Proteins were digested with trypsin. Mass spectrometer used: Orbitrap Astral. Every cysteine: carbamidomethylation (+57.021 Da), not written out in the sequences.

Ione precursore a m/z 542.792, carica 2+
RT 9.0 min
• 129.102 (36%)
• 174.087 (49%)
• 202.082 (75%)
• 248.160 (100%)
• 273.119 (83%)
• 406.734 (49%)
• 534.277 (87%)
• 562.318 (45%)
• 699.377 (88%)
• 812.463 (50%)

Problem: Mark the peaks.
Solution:
248.160 y2 +TK
562.318 y5 +NTV
699.377 y6 +H
812.463 y7 +I
406.734 y7 2+
202.082 b2 +NS
273.119 b3 +A
129.102 y1-H2O
174.087 a2
534.277 parent-NH3 2+

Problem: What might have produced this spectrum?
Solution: NSAIHNTVTK (near certain)

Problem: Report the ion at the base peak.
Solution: The peak at m/z 248.160 comes from y2, that is, the last 2 residues (TK), charge 1+.